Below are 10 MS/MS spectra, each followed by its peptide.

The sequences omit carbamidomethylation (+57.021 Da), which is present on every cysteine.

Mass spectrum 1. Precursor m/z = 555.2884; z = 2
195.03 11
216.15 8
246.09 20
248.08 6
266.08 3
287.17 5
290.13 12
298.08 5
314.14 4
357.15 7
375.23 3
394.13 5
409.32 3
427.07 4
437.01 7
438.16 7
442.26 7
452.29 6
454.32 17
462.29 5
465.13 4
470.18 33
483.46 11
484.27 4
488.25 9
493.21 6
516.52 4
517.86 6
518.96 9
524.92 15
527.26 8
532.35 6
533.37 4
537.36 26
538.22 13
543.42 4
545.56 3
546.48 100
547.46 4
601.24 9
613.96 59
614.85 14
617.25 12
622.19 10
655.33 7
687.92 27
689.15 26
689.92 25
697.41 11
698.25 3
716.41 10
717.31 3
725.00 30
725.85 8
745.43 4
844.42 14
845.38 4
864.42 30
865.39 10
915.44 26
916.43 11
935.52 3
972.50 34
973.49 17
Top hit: HGAQVELEAR (confidence 0.99)
Modifications: none
Formula: C46H76N16O16
Precursor mass error: -0.2 ppm
Intensity explained: 47%
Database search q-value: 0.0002
Neutral mass: 1108.562 Da
Interpreted peaks: b2 = 195.03, y2 = 246.09, b3-18 = 248.08, b3 = 266.08, y3-18 = 357.15, y3 = 375.23, b4 = 394.13, y4-18 = 470.18, y4 = 488.25, b5 = 493.21, precursor-18^2 = 546.48, y5 = 617.25, b6 = 622.19, y6 = 716.41, y7 = 844.42, y7 isotope = 845.38, b8 = 864.42, b8 isotope = 865.39, y8 = 915.44, y8 isotope = 916.43, b9 = 935.52, y9 = 972.50, y9 isotope = 973.49

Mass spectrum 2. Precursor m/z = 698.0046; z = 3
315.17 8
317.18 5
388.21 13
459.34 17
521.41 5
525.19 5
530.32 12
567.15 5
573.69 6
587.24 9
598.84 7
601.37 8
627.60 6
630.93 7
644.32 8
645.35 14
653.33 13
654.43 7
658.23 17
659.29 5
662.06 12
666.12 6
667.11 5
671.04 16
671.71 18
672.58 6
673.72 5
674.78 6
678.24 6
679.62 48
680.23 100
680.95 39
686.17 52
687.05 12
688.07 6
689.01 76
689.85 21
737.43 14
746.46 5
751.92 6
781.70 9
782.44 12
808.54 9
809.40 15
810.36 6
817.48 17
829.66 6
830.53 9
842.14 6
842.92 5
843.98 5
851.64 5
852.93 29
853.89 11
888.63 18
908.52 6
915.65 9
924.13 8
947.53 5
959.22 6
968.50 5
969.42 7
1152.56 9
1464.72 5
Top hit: YVQYVDSLYESSGAAAAAAR (confidence 0.90)
Modifications: none
Formula: C92H138N24O32
Precursor mass error: +0.5 ppm
Intensity explained: 26%
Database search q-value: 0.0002
Neutral mass: 2090.992 Da
Interpreted peaks: y3 = 317.18, y4 = 388.21, y5 = 459.34, y6 = 530.32, y7 = 601.37, b10^2 = 630.93, b5 = 653.33, y8 = 658.23, y8 isotope = 659.29, b13-18^2 = 737.43, b13^2 = 746.46, b14^2 = 781.70, b15-18^2 = 808.54, b15^2 = 817.48, y17^2 = 851.64, b16^2 = 852.93, b17^2 = 888.63, y18^2 = 915.65, b18^2 = 924.13, b8 = 968.50

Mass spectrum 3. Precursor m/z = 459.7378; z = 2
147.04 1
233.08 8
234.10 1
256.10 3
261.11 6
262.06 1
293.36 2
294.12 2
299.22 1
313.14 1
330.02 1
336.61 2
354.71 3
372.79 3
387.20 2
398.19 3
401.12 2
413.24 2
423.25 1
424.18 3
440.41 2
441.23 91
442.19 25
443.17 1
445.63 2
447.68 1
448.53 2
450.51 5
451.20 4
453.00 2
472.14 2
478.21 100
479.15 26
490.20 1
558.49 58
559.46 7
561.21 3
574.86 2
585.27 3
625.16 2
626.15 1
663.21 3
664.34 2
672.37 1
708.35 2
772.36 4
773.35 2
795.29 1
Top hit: AAIGQPSFQ (confidence 0.98)
Modifications: none
Formula: C41H63N11O13
Precursor mass error: +0.4 ppm
Intensity explained: 64%
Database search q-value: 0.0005
Neutral mass: 917.461 Da
Interpreted peaks: b3 = 256.10, a5 = 413.24, b5-17 = 424.18, b5 = 441.23, b5 isotope = 442.19, y4 = 478.21, y4 isotope = 479.15, y6 = 663.21, b8 = 772.36, b8 isotope = 773.35

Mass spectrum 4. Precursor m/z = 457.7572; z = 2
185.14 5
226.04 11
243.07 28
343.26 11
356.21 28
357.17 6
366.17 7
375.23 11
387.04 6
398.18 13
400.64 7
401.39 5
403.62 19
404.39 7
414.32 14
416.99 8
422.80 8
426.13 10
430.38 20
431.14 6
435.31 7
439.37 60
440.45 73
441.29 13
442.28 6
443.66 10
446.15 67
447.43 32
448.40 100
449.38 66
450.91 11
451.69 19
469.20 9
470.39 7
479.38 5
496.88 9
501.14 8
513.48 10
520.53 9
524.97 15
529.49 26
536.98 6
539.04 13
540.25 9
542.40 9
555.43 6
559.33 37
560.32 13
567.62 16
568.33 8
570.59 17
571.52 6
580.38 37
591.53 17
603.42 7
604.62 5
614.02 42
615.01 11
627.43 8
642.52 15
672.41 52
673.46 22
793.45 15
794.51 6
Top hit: NQLLAAER (confidence 0.98)
Modifications: none
Formula: C38H67N13O13
Precursor mass error: +1.9 ppm
Intensity explained: 33%
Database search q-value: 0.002
Neutral mass: 913.500 Da
Interpreted peaks: b2-17 = 226.04, b2 = 243.07, b3 = 356.21, y3 = 375.23, y7^2 = 400.64, y4 = 446.15, precursor-18^2 = 448.40, b4 = 469.20, y5 = 559.33, y5 isotope = 560.32, y6 = 672.41, y6 isotope = 673.46

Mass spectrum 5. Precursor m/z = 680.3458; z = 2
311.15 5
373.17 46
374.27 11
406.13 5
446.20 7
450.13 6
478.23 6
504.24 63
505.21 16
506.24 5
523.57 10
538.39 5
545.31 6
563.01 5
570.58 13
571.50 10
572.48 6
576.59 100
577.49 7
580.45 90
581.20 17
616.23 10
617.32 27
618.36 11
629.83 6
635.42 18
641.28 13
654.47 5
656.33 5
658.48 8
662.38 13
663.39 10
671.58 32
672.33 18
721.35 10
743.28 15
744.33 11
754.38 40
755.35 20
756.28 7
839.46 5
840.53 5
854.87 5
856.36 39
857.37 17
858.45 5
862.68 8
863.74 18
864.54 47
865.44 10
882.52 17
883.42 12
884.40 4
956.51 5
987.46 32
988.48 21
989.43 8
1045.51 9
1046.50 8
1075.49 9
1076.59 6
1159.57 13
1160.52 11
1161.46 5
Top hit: TVNYQHIMPTR (confidence 0.99)
Modifications: none
Formula: C59H94N18O17S
Precursor mass error: +0.4 ppm
Intensity explained: 54%
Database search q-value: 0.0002
Neutral mass: 1358.677 Da
Interpreted peaks: y3 = 373.17, y3 isotope = 374.27, a4 = 450.13, b4 = 478.23, y4 = 504.24, y4 isotope = 505.21, y9^2 = 580.45, y5 = 617.32, y5 isotope = 618.36, y10^2 = 629.83, precursor-18^2 = 671.58, b6 = 743.28, y6 = 754.38, y6 isotope = 755.35, b7-17 = 839.46, b7 = 856.36, b7 isotope = 857.37, y7 = 882.52, y7 isotope = 883.42, b8 = 987.46, b8 isotope = 988.48, y8 = 1045.51, y9 = 1159.57, y9 isotope = 1160.52

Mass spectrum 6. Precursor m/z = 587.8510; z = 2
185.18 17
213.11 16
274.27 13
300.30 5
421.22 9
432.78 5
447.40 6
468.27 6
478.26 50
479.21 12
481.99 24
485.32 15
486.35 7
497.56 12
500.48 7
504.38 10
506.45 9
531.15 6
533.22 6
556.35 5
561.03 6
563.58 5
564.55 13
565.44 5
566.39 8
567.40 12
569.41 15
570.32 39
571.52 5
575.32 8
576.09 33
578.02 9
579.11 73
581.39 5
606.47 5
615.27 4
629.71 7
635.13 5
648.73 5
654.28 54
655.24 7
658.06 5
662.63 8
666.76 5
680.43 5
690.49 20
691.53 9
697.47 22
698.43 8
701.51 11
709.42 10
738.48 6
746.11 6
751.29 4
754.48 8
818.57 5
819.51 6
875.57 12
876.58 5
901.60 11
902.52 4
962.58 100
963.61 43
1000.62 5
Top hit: LVSGQVIGFVR (confidence 0.99)
Modifications: none
Formula: C54H91N15O14
Precursor mass error: +0.4 ppm
Intensity explained: 59%
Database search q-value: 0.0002
Neutral mass: 1173.687 Da
Interpreted peaks: a2 = 185.18, b2 = 213.11, y2 = 274.27, b3 = 300.30, y3 = 421.22, b5-17 = 468.27, y4 = 478.26, y4 isotope = 479.21, y9^2 = 481.99, b5 = 485.32, a6 = 556.35, b6-18 = 566.39, b6-17 = 567.40, precursor-18^2 = 579.11, b7-17 = 680.43, y6 = 690.49, y6 isotope = 691.53, b7 = 697.47, b7 isotope = 698.43, b8 = 754.48, y7 = 818.57, y8 = 875.57, y8 isotope = 876.58, b9 = 901.60, b9 isotope = 902.52, y9 = 962.58, y9 isotope = 963.61, b10 = 1000.62

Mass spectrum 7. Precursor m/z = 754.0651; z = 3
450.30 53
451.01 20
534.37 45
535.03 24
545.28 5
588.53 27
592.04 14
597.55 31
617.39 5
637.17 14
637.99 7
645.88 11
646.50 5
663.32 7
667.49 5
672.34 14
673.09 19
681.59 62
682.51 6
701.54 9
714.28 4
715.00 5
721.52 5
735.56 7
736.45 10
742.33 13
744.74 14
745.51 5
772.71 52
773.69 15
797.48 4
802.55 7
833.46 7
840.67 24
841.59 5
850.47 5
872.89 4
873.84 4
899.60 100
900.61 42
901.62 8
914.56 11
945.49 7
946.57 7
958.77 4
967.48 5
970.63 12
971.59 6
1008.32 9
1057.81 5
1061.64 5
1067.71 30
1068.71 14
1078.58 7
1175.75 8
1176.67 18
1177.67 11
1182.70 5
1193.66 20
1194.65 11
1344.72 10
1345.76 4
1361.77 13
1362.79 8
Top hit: QGLVHVSELDDPAPTDVAAVVK (confidence 0.99)
Modifications: none
Formula: C99H162N26O34
Precursor mass error: -0.5 ppm
Intensity explained: 62%
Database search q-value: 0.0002
Neutral mass: 2259.173 Da
Interpreted peaks: y9^2 = 450.30, y11^2 = 534.37, b11-18^2 = 588.53, y12^2 = 592.04, b11^2 = 597.55, b6-17 = 617.39, b12^2 = 645.88, b13^2 = 681.59, y7 = 701.54, b7 = 721.52, y8 = 802.55, b8-17 = 833.46, b8 = 850.47, y9 = 899.60, y9 isotope = 900.61, b9-18 = 945.49, b9-17 = 946.57, b19^2 = 958.77, y10 = 970.63, y10 isotope = 971.59, b20^2 = 1008.32, b10-17 = 1061.64, y11 = 1067.71, y11 isotope = 1068.71, b10 = 1078.58, y12 = 1182.70, b11 = 1193.66, b11 isotope = 1194.65, b13-17 = 1344.72, b13-17 isotope = 1345.76, b13 = 1361.77, b13 isotope = 1362.79

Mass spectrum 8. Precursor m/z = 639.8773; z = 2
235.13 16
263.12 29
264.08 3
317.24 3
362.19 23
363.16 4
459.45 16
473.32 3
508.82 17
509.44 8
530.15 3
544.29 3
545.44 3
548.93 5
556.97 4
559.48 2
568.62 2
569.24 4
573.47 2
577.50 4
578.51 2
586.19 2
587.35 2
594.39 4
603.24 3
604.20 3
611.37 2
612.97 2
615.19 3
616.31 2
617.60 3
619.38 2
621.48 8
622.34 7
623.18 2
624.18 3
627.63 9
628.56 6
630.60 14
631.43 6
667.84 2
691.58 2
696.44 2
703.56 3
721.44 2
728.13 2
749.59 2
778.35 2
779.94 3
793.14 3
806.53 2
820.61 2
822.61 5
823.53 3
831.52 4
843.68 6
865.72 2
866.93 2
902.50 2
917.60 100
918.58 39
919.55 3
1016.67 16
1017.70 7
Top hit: VYVPAIYVINK (confidence 0.98)
Modifications: none
Formula: C63H99N13O15
Precursor mass error: +1.3 ppm
Intensity explained: 64%
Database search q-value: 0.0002
Neutral mass: 1277.740 Da
Interpreted peaks: a2 = 235.13, b2 = 263.12, b3 = 362.19, b3 isotope = 363.16, b4 or y8^2 = 459.45, y4 = 473.32, y9^2 = 508.82, precursor-18^2 = 630.60, y6 = 749.59, b7 = 806.53, y7 = 820.61, y8 = 917.60, y8 isotope = 918.58, y9 = 1016.67, y9 isotope = 1017.70

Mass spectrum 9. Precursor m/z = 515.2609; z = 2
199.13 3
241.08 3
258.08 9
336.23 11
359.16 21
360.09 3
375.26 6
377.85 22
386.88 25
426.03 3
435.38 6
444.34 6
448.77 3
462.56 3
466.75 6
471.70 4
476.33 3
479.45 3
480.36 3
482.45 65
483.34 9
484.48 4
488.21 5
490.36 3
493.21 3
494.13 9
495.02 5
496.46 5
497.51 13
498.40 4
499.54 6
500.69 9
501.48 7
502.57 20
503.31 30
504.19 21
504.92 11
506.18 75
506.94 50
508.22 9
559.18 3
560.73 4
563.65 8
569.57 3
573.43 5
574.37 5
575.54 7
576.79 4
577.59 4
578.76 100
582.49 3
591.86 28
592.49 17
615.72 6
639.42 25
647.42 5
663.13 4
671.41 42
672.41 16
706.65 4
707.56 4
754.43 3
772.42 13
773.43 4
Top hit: CPTPAQTVR (confidence 0.99)
Modifications: only the fixed ones
Formula: C42H72N14O14S
Precursor mass error: -0.1 ppm
Intensity explained: 35%
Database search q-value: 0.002
Neutral mass: 1028.507 Da
Interpreted peaks: b2 = 258.08, y6^2 = 336.23, b3 = 359.16, b3 isotope = 360.09, y3 = 375.26, y7-18^2 = 377.85, y7^2 = 386.88, y4 = 503.31, precursor-18^2 = 506.18, y5 = 574.37, y6 = 671.41, y6 isotope = 672.41, y7-18 = 754.43, y7 = 772.42, y7 isotope = 773.43

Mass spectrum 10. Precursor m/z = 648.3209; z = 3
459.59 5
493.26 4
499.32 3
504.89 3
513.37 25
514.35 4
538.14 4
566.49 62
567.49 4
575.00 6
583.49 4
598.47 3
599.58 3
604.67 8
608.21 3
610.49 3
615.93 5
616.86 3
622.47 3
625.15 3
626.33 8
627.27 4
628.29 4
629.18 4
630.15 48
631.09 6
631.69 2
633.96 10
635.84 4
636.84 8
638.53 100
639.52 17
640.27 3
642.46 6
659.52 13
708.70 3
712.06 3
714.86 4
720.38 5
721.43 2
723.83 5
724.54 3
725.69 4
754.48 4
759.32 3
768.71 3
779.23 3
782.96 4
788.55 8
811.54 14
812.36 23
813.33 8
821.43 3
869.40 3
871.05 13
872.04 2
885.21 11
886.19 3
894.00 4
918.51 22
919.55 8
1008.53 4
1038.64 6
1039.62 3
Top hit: GGPREEGEGRPTGGLGGGFR (confidence 0.99)
Modifications: none
Formula: C80H127N29O28
Precursor mass error: +0.2 ppm
Intensity explained: 39%
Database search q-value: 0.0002
Neutral mass: 1941.941 Da
Interpreted peaks: y5 = 493.26, b10^2 = 513.37, y12^2 = 566.49, b6 = 626.33, b6 isotope = 627.27, y14^2 = 659.52, y8 = 720.38, y8 isotope = 721.43, y16^2 = 788.55, b18^2 = 811.54, b8 = 812.36, b8 isotope = 813.33, y9 = 821.43, b9 = 869.40, b19^2 = 885.21, y10 = 918.51, y10 isotope = 919.55

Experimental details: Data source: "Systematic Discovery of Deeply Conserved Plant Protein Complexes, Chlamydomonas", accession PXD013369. The sample analysed here came from Chlamydomonas reinhardtii. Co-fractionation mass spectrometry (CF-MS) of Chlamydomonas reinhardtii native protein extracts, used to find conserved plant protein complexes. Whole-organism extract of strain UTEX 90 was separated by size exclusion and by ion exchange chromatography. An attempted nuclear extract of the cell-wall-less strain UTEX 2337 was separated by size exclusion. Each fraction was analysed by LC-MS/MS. Protein cleavage by trypsin. Fragment masses are of low resolution, good to about 0.5 m/z.